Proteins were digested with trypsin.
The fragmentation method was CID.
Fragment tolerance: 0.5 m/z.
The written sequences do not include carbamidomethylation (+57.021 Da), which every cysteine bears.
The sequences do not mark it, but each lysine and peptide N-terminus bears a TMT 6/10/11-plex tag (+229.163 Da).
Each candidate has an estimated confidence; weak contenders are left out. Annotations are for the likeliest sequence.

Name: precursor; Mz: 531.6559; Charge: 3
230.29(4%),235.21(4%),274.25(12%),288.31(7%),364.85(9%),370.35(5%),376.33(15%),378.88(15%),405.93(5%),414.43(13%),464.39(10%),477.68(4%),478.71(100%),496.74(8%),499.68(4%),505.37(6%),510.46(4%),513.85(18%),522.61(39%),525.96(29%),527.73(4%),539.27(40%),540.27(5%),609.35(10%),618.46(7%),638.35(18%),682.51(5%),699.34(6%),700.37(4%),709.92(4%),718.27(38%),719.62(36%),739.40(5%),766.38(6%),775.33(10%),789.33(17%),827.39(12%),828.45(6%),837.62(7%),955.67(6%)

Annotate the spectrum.
mz,ion
376.33,y1
539.27,y2
638.35,y3
766.38,y4
378.88,b4 2+
827.39,b5
414.43,b5 2+
478.71,b6 2+
527.73,b7 2+
739.40,b4-NH3
609.35,b3-H2O or b8 2+
525.96,precursor-H2O 3+
540.27,y2 M+1
828.45,b5 M+1

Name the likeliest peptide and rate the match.
1. RLQEAQVYK [99%]

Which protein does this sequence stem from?
Tetratricopeptide repeat protein 9C (Ttc9c, Q810A3), residues 4 to 12.